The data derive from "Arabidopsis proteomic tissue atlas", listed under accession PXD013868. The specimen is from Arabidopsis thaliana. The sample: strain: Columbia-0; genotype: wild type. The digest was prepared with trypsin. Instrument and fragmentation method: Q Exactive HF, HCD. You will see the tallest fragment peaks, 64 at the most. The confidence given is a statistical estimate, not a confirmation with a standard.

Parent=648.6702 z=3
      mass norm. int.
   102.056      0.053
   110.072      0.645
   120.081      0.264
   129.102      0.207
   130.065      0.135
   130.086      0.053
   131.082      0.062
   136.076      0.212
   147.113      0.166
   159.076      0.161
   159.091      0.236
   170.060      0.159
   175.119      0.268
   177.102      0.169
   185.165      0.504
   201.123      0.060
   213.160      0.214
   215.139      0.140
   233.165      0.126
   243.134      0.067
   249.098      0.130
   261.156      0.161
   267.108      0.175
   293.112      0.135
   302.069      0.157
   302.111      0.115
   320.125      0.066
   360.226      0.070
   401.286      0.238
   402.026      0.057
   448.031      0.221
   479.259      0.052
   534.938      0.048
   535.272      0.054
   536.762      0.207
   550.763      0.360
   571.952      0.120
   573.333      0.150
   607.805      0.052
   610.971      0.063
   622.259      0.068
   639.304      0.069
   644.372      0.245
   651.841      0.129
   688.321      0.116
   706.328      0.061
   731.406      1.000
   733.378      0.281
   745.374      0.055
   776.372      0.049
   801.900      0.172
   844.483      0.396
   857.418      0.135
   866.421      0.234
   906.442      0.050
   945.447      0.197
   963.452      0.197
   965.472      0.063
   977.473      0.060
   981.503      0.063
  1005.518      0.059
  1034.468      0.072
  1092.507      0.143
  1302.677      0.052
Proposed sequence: IVEHYGYTHLSAGDLLR
Certainty: 99%
Mods: none
Chemical formula: C88H134N24O26
Calculated monoisotopic mass: 1942.9901 Da
Explained intensity: 62%
Backbone bonds with an ion: 12 of 16
Measured neutral mass: 1942.989 Da
Termini: one end was not made by the enzyme
Assigned peaks:
y7: 731.406
immonium H: 110.072
a2: 185.165
y8: 844.483
b9^2: 550.763
y13^2: 733.378
y1: 175.119
y6: 644.372
y3: 401.286
y15^2: 866.421
b2: 213.160
immonium Y: 136.076
b8: 963.452
b8-H2O: 945.447
internal-EH: 267.108
y14^2: 801.900
internal-SA: 159.076
y5: 573.333
y15-H2O^2: 857.418
internal-EH-H2O: 249.098
y12^2: 651.841
y16^3: 610.971
internal-SA-CO: 131.082
internal-LS: 201.123
y14^3 iso1: 535.272
immonium E: 102.056
b4: 479.259
y12: 1302.677
y14^3: 534.938